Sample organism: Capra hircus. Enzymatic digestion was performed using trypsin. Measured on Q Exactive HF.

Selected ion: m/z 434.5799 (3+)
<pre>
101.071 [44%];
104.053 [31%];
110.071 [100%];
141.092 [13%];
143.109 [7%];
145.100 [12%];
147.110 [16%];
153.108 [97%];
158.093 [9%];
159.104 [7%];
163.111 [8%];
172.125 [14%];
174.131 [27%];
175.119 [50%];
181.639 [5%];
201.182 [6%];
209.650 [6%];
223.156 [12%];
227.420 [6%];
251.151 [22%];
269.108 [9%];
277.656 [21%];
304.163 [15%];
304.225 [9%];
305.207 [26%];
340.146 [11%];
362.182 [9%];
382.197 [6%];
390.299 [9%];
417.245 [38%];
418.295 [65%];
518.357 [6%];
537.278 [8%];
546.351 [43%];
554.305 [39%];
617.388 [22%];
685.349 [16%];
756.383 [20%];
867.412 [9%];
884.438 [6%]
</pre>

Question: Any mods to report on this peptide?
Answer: Yes, the peptide carries an iTRAQ 8-plex tag on the N-terminus.

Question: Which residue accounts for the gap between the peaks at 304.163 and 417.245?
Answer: The step is 113.082; leucine or isoleucine (L/I) has residue mass 113.084 and matches it.

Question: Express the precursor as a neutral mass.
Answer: Neutral mass = 3 × (m/z − 1.00728) = 1300.718 Da.

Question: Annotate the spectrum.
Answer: {"y1": 175.119, "y2": 304.163, "y3": 417.245, "y4": 554.305, "y4²⁺": 277.656, "y5": 685.349, "y6": 756.383, "y7": 884.438, "b1": 418.295, "b2": 546.351, "b3": 617.388, "y1-NH3": 158.093, "y4-NH3": 537.278, "y7-NH3": 867.412, "a1": 390.299, "a2": 518.357, "int(HL-CO)": 223.156, "int(HL)": 251.151, "int(MH)": 269.108, "int(AMH)": 340.146, "Imm-Q": 101.071, "Imm-M": 104.053, "Imm-H": 110.071}

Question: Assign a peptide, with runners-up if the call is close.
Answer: [+304.2054]-LQAMHLER
Conf.: very high, 99%

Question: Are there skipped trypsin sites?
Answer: None.